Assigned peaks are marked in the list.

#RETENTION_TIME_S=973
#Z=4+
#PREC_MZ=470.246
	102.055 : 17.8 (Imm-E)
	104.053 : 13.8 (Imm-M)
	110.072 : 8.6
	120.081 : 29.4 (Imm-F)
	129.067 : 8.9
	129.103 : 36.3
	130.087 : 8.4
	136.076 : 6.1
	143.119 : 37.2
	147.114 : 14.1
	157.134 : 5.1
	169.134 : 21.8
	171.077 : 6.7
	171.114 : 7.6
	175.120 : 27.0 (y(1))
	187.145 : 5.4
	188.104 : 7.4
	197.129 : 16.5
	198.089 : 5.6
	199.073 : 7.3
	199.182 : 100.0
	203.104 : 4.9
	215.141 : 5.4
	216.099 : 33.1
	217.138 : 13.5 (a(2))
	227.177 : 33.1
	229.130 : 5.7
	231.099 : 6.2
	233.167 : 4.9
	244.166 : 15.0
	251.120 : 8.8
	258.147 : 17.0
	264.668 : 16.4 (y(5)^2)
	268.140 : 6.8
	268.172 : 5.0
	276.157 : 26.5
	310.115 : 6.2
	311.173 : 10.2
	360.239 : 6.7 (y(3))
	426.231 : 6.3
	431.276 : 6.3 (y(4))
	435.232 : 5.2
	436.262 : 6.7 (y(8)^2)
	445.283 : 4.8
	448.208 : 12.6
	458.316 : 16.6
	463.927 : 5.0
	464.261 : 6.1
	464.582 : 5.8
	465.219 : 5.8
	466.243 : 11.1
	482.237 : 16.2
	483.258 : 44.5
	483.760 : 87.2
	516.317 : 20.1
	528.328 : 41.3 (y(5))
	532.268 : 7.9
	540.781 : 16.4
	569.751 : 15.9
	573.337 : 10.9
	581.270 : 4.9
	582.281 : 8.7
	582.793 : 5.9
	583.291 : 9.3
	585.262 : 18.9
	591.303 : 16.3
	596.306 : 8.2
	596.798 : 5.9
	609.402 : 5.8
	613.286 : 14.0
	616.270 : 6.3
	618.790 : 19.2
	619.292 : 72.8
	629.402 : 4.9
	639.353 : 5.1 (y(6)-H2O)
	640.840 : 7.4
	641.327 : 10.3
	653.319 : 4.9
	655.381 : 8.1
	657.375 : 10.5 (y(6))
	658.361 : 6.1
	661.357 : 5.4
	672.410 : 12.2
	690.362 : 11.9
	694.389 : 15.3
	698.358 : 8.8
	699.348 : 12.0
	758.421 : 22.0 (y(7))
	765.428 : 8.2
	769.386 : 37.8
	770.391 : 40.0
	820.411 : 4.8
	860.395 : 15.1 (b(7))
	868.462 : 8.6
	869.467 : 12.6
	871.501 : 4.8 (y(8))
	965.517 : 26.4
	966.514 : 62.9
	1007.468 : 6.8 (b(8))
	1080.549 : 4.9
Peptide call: MIRQESDFLTEPAGKR - good, 90%
Elemental formula: C80H132N24O26S | Calculated mass: 1876.9465 Da | Protein match: Bifunctional enzyme IspD/IspF (ispDF, A0A8S0W1W6) | Protein positions: 283-298 | Observed mass: 1876.955 Da | Order taken from the database: M1-D7, G14-K15

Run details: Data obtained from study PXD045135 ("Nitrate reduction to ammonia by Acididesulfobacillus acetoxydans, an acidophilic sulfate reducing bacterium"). Sample: Acididesulfobacillus acetoxydans. Conditions of this sample: strain: DSM 29876; material: cells; medium: anoxic basal medium with glycerol and yeast extract; time: mid-exponential phase; treatment: sulfate as electron acceptor (20 mM sulfate). Protein digestion was performed with trypsin. Mass spectrometer Orbitrap Exploris 480, fragmentation HCD.